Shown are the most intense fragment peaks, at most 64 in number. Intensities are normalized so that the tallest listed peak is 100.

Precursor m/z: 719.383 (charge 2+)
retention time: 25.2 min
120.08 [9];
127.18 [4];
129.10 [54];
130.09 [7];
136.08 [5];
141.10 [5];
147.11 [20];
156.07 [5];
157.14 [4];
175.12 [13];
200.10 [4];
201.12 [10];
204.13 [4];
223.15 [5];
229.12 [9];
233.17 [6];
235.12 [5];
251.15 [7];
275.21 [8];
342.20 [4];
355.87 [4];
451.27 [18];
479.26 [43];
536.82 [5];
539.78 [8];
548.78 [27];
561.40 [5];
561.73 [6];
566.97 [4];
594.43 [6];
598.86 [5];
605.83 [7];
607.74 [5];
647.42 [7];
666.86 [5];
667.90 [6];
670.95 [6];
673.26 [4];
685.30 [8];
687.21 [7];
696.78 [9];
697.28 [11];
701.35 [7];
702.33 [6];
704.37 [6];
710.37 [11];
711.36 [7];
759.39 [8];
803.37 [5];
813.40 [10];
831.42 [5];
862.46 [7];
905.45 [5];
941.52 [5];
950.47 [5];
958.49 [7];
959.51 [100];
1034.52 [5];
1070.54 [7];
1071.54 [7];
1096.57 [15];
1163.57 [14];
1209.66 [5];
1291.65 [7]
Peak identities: 129.10 y1-H2O, 130.09 y1-NH3, 147.11 y1, 201.12 a2, 223.15 internal LH-CO, 229.12 b2, 235.12 internal HP, 251.15 internal LH, 275.21 y2, 342.20 b3, 451.27 a4, 479.26 b4, 539.78 y9-H2O 2+, 548.78 y9 2+, 685.30 internal PSLEEE, 710.37 precursor-H2O 2+, 862.46 y7, 959.51 y8, 1034.52 b9, 1096.57 y9, 1163.57 b10, 1209.66 y10, 1291.65 b11
Proposed sequence: DLLHPSLEEEKK, very strong
Chemical formula: C63H104N16O22
Calculated monoisotopic mass: 1436.7511 Da
Matched intensity: 61%
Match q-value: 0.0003
Residues the ladder does not order: D1-L2, S6-E9

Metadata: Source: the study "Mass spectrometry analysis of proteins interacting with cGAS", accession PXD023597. The specimen is from Homo sapiens. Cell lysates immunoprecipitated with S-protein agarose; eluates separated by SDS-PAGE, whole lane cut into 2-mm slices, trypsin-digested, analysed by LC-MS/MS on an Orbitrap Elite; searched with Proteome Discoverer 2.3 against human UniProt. Sample details: strain: HEK293A; material: cell lysate immunoprecipitate; extract: S-protein agarose pull-down, SDS-PAGE gel slices, trypsin digest. Protein cleavage by trypsin. Recorded with HCD fragmentation (instrument: LTQ Orbitrap Elite).